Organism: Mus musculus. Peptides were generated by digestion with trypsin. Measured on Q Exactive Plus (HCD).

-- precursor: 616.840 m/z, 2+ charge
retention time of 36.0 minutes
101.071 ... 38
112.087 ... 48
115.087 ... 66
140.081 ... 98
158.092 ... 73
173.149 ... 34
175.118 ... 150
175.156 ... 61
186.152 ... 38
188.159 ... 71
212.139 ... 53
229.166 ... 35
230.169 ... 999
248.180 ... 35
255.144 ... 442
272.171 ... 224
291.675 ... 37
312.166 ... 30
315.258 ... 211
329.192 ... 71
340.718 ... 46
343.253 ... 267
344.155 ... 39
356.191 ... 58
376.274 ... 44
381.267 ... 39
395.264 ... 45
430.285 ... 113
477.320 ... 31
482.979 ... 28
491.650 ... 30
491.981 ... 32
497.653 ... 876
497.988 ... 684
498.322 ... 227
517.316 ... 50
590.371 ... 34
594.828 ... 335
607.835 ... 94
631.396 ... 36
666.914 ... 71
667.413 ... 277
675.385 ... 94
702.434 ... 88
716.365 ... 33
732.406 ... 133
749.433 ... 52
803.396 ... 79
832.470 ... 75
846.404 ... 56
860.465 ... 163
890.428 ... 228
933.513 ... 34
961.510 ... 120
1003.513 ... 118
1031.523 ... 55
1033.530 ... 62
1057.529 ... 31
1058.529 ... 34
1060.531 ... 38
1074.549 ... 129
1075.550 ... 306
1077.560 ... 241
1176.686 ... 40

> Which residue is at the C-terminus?
Arginine, written R.

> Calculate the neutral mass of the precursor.
1231.665 Da, calculated as (m/z − 1.00728) × 2.

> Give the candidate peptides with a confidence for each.
[TMT6plex]-LSSTGGQTPR - near certain

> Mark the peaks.
101.071 → imm(Q)
112.087 → imm(R-17)
158.092 → y1-17
175.118 → y1
230.169 → whole tag
255.144 → y2-17
272.171 → y2
315.258 → a1
343.253 → b1
344.155 → int. TGGQ
356.191 → y3-17
430.285 → b2
517.316 → b3
607.835 → p-18^2
675.385 → b5
716.365 → y7
732.406 → b6
803.396 → y8
832.470 → a7
860.465 → b7
890.428 → y9
933.513 → a8
961.510 → b8

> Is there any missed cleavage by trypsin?
Missed sites: 0.

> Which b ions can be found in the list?
b1, b2, b3, b5, b6, b7 and b8.

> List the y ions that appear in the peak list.
y1, y2, y7, y8 and y9.